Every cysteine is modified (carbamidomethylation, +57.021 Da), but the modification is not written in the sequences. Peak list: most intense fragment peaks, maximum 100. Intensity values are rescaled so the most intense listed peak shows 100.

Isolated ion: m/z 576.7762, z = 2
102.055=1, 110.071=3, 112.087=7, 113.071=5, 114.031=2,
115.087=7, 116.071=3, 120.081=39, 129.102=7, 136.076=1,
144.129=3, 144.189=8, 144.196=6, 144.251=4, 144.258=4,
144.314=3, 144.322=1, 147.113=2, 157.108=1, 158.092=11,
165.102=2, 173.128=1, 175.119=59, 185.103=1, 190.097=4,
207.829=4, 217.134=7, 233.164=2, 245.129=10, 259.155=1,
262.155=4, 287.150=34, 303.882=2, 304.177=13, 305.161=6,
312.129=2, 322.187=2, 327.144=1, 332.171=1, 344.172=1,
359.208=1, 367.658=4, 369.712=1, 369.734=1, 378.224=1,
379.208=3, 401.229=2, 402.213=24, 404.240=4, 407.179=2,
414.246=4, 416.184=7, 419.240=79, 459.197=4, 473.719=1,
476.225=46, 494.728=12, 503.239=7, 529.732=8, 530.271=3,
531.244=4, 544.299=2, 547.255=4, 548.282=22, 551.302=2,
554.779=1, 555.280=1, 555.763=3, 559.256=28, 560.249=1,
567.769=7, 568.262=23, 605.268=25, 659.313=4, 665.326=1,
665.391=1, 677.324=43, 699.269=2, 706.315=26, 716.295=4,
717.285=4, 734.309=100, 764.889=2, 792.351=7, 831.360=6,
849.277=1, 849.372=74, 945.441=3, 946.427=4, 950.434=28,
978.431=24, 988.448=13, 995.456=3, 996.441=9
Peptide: FRGDEEPFR (0.99)
Mods: none | Monoisotopic mass: 1151.5360 Da | Precursor mass error: +1.6 ppm | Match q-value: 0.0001 | Protein's organism: Homo sapiens | Measured neutral mass: 1151.538 Da
Marked peaks: 102.055 = immonium E, 112.087 = immonium R-NH3, 120.081 = immonium F, 157.108 = y1-H2O+, 158.092 = y1-NH3+, 175.119 = y1+, 217.134 = int PF-CO, 245.129 = int PF, 287.150 = b2-NH3+, 304.177 = b2+, 305.161 = y2-NH3+, 322.187 = y2+, 344.172 = b3-NH3+, 367.658 = b6++, 401.229 = y3-H2O+, 402.213 = y3-NH3+, 407.179 = b7-H2O++, 416.184 = b7++, 419.240 = y3+, 459.197 = b4-NH3+, 476.225 = b4+, 494.728 = y8-NH3++, 503.239 = y8++, 530.271 = y4-H2O+, 548.282 = y4+, 567.769 = precursor-H2O++, 568.262 = precursor-NH3++, 605.268 = b5+, 659.313 = y5-H2O+, 677.324 = y5+, 706.315 = a6+, 716.295 = b6-H2O+, 717.285 = b6-NH3+, 734.309 = b6+, 792.351 = y6+, 831.360 = b7+, 849.372 = y7+, 950.434 = a8+, 978.431 = b8+, 988.448 = y8-NH3+

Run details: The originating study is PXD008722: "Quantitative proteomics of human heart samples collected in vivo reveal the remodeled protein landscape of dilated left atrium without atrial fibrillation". Biological source: Homo sapiens. Recorded for this sample: material: right atrium biopsy; clinical group: mitral valve regurgitation; fraction: 6. Digestion was done with trypsin. Instrument: Q Exactive (fragmentation by HCD).